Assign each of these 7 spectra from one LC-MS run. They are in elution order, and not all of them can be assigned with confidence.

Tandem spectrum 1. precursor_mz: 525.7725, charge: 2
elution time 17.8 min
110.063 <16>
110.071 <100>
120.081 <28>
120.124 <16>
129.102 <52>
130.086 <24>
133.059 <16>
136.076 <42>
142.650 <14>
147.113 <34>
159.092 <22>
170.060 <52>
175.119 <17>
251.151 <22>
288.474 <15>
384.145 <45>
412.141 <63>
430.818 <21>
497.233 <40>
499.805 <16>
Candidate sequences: not identified
Neutral mass: 1049.530 Da

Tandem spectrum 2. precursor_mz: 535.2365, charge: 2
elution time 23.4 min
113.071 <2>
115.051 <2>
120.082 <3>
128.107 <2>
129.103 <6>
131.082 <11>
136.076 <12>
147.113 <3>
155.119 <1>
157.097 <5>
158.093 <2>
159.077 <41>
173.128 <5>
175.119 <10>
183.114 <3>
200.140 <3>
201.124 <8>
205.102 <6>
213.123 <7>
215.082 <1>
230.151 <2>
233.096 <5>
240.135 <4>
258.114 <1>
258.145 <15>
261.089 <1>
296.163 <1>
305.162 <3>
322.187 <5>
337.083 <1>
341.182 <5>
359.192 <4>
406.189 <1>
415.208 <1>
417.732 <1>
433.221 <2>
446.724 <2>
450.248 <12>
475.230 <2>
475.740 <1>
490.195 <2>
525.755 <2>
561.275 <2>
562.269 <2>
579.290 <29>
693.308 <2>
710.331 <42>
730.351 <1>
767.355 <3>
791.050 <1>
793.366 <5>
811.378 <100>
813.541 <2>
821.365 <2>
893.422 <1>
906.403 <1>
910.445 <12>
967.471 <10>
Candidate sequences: unidentified
Neutral mass: 1068.458 Da
Several fragments fit a peptide of similar m/z: TGVTMEQFR [z=2] - 159.08 b2 | 175.12 y1 | 258.15 b3 | 322.19 y2 | 359.19 b4 | 450.25 y3 | 579.29 y4 | 710.33 y5 | 811.38 y6 | 910.45 y7 | 967.47 y8

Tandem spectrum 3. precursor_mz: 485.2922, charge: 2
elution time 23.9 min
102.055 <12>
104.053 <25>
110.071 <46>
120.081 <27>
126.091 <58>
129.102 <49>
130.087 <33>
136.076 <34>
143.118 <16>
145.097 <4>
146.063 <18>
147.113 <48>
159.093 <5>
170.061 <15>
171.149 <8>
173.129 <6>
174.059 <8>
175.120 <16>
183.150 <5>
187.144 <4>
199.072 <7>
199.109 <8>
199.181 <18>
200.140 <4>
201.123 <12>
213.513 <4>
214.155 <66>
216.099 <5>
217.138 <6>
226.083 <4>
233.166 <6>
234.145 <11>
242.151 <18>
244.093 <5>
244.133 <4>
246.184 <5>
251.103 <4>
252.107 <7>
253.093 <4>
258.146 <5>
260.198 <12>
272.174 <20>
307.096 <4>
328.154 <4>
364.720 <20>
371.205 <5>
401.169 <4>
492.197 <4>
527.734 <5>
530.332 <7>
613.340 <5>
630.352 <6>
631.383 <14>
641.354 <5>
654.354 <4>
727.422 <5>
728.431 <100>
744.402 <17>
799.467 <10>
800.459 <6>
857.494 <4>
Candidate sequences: no peptide assigned
Neutral mass: 968.570 Da

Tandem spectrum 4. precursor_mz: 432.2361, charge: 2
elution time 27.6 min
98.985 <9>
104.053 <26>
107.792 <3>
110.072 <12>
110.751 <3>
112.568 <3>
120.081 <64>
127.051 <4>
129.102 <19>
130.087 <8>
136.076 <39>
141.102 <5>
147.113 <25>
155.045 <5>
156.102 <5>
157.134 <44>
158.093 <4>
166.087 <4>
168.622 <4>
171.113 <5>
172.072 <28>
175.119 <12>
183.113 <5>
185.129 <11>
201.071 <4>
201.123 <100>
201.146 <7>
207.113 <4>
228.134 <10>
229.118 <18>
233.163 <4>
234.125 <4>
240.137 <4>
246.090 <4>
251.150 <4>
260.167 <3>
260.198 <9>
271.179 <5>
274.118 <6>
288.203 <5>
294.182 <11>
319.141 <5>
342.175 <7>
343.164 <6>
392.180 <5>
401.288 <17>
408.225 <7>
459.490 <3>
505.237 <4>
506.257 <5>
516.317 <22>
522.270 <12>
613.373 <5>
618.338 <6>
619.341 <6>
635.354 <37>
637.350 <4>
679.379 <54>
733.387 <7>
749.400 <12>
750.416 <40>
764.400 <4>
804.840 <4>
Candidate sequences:
* DILNNFK (prob. 0.85)
PTMs: none | Explained intensity: 38% | Cleavages seen: 5 of 6 | Neutral mass: 862.458 Da
Marked peaks: 147.11 y1 | 294.18 y2 | 408.23 y3 | 522.27 y4 | 635.35 y5 | 229.12 b2 | 129.10 y1-H2O | 130.09 y1-NH3 | 505.24 y4-NH3 | 201.12 a2 | 342.18 int. LNN | 120.08 immonium F

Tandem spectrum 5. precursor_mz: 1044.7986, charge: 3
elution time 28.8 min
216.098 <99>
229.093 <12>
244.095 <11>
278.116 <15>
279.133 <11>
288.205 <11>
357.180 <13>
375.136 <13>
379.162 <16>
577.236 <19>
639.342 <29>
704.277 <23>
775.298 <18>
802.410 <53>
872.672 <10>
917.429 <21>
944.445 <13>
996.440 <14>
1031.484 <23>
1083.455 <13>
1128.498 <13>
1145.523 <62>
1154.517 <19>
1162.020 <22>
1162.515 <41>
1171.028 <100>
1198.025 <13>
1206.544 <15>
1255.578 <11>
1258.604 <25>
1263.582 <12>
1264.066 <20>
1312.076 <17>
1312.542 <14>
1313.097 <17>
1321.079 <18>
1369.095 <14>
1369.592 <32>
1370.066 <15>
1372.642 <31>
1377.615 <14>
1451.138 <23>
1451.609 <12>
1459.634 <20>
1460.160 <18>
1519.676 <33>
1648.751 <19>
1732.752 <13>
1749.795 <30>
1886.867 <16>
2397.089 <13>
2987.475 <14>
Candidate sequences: unidentified
Neutral mass: 3131.374 Da

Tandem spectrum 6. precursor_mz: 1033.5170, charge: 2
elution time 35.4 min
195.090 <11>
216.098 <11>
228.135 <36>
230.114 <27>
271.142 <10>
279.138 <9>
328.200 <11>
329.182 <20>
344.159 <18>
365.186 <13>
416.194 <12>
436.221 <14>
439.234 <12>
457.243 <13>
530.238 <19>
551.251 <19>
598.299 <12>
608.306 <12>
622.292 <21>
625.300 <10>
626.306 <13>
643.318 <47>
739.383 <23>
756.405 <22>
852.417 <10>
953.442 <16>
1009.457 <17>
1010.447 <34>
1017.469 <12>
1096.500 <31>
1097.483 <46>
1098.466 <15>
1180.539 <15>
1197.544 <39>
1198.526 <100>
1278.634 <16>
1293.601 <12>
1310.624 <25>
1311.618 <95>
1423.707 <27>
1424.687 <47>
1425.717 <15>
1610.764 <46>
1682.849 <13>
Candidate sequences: unidentified
Neutral mass: 2065.019 Da

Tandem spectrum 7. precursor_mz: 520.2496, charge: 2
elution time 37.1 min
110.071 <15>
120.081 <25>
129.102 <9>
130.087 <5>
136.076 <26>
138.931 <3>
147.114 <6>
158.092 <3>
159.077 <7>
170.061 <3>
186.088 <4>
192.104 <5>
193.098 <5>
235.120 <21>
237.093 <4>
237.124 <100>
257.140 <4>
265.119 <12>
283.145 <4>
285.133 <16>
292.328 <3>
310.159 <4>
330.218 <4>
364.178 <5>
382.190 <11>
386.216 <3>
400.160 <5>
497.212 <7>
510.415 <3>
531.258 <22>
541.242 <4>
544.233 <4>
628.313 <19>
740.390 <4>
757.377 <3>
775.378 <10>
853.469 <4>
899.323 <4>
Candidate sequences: no peptide assigned
Neutral mass: 1038.485 Da

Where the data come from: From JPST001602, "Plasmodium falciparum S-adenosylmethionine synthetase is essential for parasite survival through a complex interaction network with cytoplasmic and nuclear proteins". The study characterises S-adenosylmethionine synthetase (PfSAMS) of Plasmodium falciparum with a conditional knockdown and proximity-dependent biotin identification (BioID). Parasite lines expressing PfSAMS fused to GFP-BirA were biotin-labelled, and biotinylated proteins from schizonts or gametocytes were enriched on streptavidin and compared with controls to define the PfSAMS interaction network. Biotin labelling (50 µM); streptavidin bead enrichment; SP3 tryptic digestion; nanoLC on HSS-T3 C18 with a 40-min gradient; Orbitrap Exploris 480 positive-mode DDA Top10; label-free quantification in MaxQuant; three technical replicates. Conditions of this sample: organism: Plasmodium falciparum; strain: NF54; extract: streptavidin pull-down of biotinylated proteins; method: nanoLC-MS/MS Orbitrap Exploris 480 DDA positive mode. The protein sample was treated with trypsin for digestion. Spectra were acquired by HCD fragmentation.